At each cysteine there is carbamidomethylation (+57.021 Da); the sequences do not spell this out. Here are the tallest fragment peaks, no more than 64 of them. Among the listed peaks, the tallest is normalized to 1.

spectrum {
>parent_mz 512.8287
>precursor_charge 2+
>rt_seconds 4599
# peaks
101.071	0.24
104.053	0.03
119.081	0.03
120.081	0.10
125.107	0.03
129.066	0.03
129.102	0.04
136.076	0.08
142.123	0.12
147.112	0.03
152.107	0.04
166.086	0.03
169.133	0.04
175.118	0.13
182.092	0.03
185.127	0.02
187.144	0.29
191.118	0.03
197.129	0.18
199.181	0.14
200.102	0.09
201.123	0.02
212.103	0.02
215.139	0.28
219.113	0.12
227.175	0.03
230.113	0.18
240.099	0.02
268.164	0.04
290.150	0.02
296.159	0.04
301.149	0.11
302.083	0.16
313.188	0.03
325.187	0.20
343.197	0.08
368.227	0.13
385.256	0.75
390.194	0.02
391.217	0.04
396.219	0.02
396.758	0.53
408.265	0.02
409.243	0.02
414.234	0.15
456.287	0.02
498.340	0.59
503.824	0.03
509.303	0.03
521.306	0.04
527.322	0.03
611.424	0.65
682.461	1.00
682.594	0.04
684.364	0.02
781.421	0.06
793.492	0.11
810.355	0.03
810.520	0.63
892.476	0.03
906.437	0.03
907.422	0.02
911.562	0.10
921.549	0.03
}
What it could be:
- LTQAILPIR, probability 0.99
Mods: none | Theoretical neutral mass: 1023.6441 Da | Cleavages seen: 7 of 8
Peak identities: 682.46 = y6, 385.26 = y3, 611.42 = y5, 810.52 = y7, 498.34 = y4, 187.14 = a2, 215.14 = b2, 101.07 = Q immonium, 325.19 = b3-H2O, 197.13 = b2-H2O, 230.11 = int TQ, 414.23 = b4, 199.18 = int IL-CO, 175.12 = y1, 368.23 = y3-NH3, 301.15 = int TQA, 793.49 = y7-NH3, 911.56 = y8, 200.10 = int QA, 343.20 = b3, 227.18 = int IL, 313.19 = int QAI, 527.32 = b5, 503.82 = parent-H2O++, 509.30 = b5-H2O, 185.13 = int AI, 212.10 = int TQ-H2O, 456.29 = y8++

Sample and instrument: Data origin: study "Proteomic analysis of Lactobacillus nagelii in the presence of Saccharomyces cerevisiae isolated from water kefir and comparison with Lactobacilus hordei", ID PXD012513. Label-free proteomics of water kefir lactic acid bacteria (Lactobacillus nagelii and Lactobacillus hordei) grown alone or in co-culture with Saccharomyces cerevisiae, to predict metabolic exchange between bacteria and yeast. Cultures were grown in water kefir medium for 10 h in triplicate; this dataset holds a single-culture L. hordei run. Experimental condition: organism: Liquorilactobacillus hordei; strain: TMW 1.1822; material: whole culture cells; treatment: none (single culture); time: 10 hour; medium: water kefir medium. The digest was prepared with trypsin. The mass spectrometer used was Q Exactive HF, with HCD as the fragmentation method.